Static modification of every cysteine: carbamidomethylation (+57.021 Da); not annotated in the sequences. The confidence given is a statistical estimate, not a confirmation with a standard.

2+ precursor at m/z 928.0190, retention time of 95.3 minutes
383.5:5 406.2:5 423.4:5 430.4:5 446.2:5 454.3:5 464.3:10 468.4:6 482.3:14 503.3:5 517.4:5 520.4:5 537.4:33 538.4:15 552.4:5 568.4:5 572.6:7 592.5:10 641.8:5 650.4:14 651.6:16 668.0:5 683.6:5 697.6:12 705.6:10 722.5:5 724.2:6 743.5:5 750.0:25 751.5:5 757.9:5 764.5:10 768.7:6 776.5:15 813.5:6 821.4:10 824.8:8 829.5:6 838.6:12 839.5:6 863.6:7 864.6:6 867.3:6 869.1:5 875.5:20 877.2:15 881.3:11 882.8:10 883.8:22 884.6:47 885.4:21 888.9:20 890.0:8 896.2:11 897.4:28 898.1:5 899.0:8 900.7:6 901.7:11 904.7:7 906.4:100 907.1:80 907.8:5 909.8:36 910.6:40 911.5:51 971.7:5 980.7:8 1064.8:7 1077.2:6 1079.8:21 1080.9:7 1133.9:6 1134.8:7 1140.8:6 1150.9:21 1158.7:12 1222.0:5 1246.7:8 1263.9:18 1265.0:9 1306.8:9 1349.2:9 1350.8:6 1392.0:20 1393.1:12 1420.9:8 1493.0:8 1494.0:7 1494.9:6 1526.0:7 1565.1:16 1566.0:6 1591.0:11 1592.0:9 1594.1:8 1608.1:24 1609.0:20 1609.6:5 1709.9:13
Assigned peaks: 464.3 -> y4+; 592.5 -> y5+; 705.6 -> y6+; 776.5 -> y7+; 875.5 -> y8+; 1158.7 -> y11+; 568.4 -> b5+; 697.6 -> b6+; 980.7 -> b9+; 1079.8 -> b10+; 1150.9 -> b11+; 1263.9 -> b12+; 1392.0 -> b13+; 1493.0 -> b14+; 1608.1 -> b15+; 1140.8 -> y11-H2O+; 1526.0 -> y14-NH3+; 863.6 -> b8-H2O+; 1133.9 -> b11-NH3+; 1591.0 -> b15-NH3+; 1080.9 -> b10+ isotope; 1265.0 -> b12+ isotope; 1393.1 -> b13+ isotope; 1494.0 -> b14+ isotope; 1592.0 -> b15-NH3+ isotope; 1609.0 -> b15+ isotope
ID: [+43.0058]-GIVVREPSVVALQTDTK (0.55)

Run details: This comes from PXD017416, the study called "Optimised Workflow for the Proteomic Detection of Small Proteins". Derived from Bacillus subtilis subsp. subtilis str. 168. Digest: trypsin. Acquired with CID fragmentation. Fragment tolerance: 0.5 m/z.